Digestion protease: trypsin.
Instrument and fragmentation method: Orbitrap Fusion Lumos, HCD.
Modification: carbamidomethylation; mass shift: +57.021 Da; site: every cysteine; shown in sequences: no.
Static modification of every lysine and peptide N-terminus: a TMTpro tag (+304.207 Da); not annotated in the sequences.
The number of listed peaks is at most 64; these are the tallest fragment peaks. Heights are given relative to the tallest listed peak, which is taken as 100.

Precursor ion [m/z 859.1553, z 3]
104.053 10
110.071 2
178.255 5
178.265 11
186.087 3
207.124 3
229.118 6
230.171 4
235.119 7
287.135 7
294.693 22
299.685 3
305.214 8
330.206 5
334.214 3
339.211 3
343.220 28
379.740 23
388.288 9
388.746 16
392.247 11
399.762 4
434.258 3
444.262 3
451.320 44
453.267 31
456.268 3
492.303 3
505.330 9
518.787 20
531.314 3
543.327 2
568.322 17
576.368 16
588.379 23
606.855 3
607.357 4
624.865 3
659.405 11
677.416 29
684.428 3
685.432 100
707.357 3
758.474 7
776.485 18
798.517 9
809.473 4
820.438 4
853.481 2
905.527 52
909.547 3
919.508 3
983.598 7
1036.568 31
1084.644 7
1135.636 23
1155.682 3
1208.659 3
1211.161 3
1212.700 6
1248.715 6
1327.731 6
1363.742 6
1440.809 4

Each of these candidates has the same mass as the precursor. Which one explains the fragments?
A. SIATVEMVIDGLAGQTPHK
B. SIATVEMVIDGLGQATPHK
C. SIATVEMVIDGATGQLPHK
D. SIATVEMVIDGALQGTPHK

Pick C, SIATVEMVIDGATGQLPHK.

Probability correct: 0.99
Annotation: 104.053 = immonium M; 110.071 = immonium H; 186.087 = internal-GQ; 207.124 = internal-PH-CO; 229.118 = internal-VE; 235.119 = internal-PH; 287.135 = internal-TGQ; 294.693 = y2^2+; 305.214 = whole tag; 343.220 = y3^2+; 392.247 = b1; 399.762 = y4^2+; 451.320 = y1; 492.303 = y6^2+; 505.330 = b2; 576.368 = b3; 588.379 = y2; 606.855 = y9^2+; 607.357 = y9^2+ M+1; 659.405 = b4-H2O; 677.416 = b4; 685.432 = y3; 758.474 = b5-H2O; 776.485 = b5; 798.517 = y4; 853.481 = p-NH3^3+; 905.527 = b6; 909.547 = y5-NH3; 983.598 = y6; 1036.568 = b7; 1084.644 = y7; 1135.636 = b8; 1155.682 = y8; 1212.700 = y9; 1248.715 = b9; 1327.731 = y10; 1363.742 = b10; 1440.809 = y11